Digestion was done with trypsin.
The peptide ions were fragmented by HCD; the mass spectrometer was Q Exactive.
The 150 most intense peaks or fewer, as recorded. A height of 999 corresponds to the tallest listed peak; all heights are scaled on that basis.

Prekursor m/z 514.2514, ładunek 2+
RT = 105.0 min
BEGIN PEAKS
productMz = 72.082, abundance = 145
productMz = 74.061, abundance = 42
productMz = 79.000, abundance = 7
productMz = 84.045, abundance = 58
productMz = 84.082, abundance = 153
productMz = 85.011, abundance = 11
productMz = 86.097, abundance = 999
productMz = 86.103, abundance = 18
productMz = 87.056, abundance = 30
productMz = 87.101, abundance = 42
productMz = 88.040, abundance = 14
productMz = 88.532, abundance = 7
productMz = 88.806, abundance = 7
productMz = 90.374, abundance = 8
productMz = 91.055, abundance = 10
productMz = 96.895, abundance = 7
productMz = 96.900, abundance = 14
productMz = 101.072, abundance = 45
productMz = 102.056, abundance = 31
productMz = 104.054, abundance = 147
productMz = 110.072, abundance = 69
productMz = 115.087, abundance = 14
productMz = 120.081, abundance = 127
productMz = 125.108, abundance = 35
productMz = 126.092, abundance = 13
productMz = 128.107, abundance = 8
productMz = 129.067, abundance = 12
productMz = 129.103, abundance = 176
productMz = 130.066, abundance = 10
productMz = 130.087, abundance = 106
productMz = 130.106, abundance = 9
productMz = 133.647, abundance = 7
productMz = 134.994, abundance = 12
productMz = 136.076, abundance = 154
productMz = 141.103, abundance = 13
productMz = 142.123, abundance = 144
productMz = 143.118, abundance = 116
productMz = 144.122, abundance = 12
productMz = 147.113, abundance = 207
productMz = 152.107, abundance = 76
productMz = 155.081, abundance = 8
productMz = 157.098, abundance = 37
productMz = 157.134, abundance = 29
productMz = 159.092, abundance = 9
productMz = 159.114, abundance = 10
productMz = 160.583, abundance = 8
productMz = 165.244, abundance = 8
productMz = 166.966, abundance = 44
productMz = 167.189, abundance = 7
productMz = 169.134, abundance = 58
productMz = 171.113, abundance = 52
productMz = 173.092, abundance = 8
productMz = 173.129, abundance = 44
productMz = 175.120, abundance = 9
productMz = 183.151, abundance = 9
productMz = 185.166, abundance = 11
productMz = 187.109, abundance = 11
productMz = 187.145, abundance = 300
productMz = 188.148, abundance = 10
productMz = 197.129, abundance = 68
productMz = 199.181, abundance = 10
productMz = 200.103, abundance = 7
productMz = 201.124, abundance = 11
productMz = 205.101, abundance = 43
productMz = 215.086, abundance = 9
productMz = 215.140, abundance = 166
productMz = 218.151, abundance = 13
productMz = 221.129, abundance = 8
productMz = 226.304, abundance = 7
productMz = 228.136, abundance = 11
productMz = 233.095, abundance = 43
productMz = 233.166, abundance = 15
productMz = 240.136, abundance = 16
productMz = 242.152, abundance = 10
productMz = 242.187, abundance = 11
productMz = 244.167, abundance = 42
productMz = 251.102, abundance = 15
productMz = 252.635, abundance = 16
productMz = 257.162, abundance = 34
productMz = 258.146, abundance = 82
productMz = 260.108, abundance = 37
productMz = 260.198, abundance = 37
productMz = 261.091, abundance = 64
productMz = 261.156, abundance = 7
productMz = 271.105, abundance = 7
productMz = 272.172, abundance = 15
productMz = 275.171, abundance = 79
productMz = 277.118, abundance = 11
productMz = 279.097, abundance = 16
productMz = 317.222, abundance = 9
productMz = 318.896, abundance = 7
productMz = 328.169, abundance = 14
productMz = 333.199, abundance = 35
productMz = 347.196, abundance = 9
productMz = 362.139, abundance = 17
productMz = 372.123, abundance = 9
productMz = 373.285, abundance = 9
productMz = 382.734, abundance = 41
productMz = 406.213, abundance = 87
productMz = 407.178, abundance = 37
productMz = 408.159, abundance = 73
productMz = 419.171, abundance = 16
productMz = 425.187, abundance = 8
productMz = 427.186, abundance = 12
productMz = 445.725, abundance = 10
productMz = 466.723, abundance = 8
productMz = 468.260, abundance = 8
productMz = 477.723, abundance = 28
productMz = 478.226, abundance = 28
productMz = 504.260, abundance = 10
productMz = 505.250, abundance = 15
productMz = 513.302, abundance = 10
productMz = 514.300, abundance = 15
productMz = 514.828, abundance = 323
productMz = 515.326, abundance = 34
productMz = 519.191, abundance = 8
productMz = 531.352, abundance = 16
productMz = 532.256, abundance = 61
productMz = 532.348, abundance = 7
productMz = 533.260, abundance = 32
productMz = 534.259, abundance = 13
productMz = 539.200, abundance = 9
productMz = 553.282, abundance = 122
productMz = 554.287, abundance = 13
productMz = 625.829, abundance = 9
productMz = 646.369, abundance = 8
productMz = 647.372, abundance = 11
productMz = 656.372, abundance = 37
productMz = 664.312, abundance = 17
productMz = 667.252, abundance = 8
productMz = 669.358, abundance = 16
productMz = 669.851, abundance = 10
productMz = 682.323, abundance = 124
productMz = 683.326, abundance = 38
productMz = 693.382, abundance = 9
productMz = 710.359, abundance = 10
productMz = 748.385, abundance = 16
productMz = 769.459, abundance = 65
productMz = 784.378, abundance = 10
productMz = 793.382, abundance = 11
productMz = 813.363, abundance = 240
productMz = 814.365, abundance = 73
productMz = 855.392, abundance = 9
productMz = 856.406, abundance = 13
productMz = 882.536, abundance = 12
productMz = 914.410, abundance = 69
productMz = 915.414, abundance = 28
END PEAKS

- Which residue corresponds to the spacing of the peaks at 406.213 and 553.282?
  Delta = 147.069; match: phenylalanine (F) (residue mass 147.068).

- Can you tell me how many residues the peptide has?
  Its length is 8 residues.

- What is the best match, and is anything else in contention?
  1. LTMEFMQK | 99%

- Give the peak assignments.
  immonium T at 74.061; immonium E-H2O at 84.045; immonium K-NH3 at 84.082; immonium L/I at 86.097; immonium L/I iso1 at 87.101; immonium Q at 101.072; immonium E at 102.056; immonium M at 104.054; immonium F at 120.081; y1-H2O at 129.103; y1-NH3 at 130.087; y1-H2O iso1 at 130.106; y1 at 147.113; a2 at 187.145; a2 iso1 at 188.148; b2-H2O at 197.129; int. TM-CO at 205.101; int. TM-H2O at 215.086; b2 at 215.140; int. TM at 233.095; y2-H2O at 257.162; y2-NH3 at 258.146; int. MQ at 260.108; int. ME at 261.091; y2 at 275.171; int. EF at 277.118; b3-H2O at 328.169; int. TME at 362.139; y3 at 406.213; int. FMQ at 407.178; int. MEF at 408.159; prec-H2O++ at 505.250; int. MEFM at 539.200; y4 at 553.282; y4 iso1 at 554.287; y5-H2O at 664.312; y5 at 682.323; y5 iso1 at 683.326; y6 at 813.363; y6 iso1 at 814.365; y7 at 914.410; y7 iso1 at 915.414

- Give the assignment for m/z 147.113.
  The ion y1 gives the peak at m/z 147.113; it corresponds to the last residue (K), charge 1+.

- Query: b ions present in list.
  b2.